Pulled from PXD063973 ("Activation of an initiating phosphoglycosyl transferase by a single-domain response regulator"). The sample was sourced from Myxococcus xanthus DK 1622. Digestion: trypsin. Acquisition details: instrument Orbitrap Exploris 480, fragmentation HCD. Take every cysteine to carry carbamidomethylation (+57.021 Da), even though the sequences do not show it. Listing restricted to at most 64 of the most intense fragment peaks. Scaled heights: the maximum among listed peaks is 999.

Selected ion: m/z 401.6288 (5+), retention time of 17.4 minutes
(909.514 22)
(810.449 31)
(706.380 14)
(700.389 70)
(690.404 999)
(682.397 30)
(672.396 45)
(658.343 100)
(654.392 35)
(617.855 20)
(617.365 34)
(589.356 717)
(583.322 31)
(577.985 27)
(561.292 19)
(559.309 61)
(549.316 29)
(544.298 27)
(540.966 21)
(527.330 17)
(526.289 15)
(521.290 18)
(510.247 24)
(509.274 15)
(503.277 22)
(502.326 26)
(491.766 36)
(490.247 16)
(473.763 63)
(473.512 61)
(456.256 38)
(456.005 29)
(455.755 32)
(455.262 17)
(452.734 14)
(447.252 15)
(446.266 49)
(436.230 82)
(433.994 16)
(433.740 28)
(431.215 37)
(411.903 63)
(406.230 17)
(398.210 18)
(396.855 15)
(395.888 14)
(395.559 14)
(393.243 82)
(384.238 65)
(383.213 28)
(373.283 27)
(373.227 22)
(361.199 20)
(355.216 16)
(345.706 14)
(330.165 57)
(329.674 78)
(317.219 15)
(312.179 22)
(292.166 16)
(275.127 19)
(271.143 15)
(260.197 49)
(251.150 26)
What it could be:
1. IAAQLHHPNIVQVHELGK (highly likely, 90%)
PTMs: none
Monoisotopic mass: 2003.1065 Da
Explained intensity: 9%
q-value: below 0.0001
From protein: non-specific serine/threonine protein kinase (MXAN_2596, Q1D958)
Species: Myxococcus xanthus
Residues whose order the peaks leave open: I1-Q4, P8-N9, L16-K18
Annotation: 292.166 -> y5(2+) | 317.219 -> y3 | 411.903 -> y11(3+) | 446.266 -> y4 | 455.262 -> y8(2+) | 491.766 -> b9(2+) | 503.277 -> y13(3+) | 540.966 -> y14(3+) | 583.322 -> y5 | 682.397 -> y6 | 810.449 -> y7 | 909.514 -> y8